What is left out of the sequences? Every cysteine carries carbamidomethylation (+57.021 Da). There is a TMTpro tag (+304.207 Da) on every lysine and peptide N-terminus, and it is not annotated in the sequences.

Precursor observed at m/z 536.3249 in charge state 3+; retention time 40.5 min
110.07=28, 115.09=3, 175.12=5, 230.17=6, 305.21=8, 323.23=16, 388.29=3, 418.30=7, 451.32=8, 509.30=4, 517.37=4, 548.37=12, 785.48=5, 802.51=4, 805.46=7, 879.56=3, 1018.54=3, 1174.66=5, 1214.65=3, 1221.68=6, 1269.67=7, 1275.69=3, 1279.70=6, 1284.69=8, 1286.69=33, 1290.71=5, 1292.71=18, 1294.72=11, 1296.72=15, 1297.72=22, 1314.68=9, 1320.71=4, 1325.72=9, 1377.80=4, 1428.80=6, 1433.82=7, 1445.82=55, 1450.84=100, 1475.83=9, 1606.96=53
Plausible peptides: {"LVERPCPK": "90%"}
Modifications: only the fixed ones
Chemical formula: C59[13C]14H125N15[15N]4O18S
Theoretical neutral mass: 1605.9522 Da
Mass error: +0.4 ppm
Share of listed intensity explained: 21%
Backbone bonds with an ion: 5 of 7
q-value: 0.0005
Taxon: Rattus norvegicus
Cleavage: one end was not made by the enzyme
Peak annotations:
m/z 451.32: y1
m/z 548.37: y2
m/z 805.46: y4
m/z 418.30: b1
m/z 517.37: b2
m/z 802.51: b4
m/z 785.48: b4-17
m/z 1606.96: parent
m/z 305.21: cleaved tag

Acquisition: Biological source: Rattus norvegicus. Experimental condition: material: hippocampus; time: young adult (8 weeks old at start); tmt mix: ethanol gavage and water gavage rats; fraction: 10. The peptides come from proteins digested with trypsin. Mass spectrometer: Q Exactive HF.